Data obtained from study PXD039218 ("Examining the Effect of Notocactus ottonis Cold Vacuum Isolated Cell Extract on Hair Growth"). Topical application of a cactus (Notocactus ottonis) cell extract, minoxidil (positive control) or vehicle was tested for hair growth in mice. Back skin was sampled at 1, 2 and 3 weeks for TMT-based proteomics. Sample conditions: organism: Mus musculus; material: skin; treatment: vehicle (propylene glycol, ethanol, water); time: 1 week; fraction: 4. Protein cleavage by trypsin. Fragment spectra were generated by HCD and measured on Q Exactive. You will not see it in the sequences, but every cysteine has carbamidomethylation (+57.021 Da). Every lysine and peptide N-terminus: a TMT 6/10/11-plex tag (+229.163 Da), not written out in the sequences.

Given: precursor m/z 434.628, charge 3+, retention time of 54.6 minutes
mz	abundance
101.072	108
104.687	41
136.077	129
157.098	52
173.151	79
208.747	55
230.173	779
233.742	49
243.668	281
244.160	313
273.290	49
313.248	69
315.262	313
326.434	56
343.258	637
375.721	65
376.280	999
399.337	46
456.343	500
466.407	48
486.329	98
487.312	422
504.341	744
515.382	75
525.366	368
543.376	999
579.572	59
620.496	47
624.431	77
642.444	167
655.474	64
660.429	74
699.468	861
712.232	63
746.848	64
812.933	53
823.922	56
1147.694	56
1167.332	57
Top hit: IISVGVQK
Assignment confidence: 99%
Molecular formula: C54[13C]8H110N12[15N]2O15
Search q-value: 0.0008
Observed mass: 1300.862 Da
Order not shown by the fragments: none
Peak assignments: 101.072 -> imm(Q); 157.098 -> internal VG; 230.173 -> intact tag; 244.160 -> y2-NH3²⁺; 315.262 -> a1; 343.258 -> b1; 376.280 -> y1; 456.343 -> b2; 486.329 -> y2-H2O; 487.312 -> y2-NH3; 504.341 -> y2; 515.382 -> a3; 525.366 -> b3-H2O; 543.376 -> b3; 624.431 -> b4-H2O; 642.444 -> b4; 660.429 -> y4; 699.468 -> b5